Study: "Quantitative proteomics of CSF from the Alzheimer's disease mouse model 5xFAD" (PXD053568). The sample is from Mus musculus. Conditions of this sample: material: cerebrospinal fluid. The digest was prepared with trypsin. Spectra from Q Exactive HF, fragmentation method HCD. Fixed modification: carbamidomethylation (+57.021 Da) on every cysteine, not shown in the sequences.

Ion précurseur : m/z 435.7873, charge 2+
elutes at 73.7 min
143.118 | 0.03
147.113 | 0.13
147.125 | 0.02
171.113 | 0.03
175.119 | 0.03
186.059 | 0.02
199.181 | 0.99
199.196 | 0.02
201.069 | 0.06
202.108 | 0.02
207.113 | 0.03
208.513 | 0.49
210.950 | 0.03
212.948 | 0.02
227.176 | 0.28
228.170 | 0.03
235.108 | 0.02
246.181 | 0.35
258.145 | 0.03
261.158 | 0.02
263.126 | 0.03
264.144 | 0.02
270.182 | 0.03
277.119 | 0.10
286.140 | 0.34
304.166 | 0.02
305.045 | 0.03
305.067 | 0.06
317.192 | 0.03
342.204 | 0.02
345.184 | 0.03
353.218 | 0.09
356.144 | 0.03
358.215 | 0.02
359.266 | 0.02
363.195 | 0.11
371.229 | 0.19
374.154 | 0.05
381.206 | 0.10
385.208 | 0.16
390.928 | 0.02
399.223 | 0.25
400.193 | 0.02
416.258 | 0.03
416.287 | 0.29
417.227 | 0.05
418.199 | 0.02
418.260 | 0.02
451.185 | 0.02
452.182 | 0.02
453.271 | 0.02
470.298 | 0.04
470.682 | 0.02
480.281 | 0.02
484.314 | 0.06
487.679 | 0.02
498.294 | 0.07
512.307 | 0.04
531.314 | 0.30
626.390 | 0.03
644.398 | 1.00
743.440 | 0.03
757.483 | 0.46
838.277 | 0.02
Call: ILIDGIVK
Match confidence: 0.99
Molecular formula: C41H75N9O11
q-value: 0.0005
Protein match: Sodium channel regulatory subunit beta-4 (Scn4b, Q7M729)
Residues: 78-85
Taxon: Mus musculus
Stretches of unproven order: none
Fragment assignments:
m/z 143.118: internal GI-CO
m/z 147.113: y1
m/z 171.113: internal GI
m/z 199.181: a2
m/z 227.176: b2
m/z 228.170: y2-H2O
m/z 246.181: y2
m/z 270.182: internal GIV
m/z 286.140: internal IDG
m/z 342.204: internal LID
m/z 359.266: y3
m/z 385.208: internal DGIV
m/z 399.223: internal LIDG
m/z 416.287: y4
m/z 484.314: a5
m/z 512.307: b5
m/z 531.314: y5
m/z 626.390: y6-H2O
m/z 644.398: y6
m/z 757.483: y7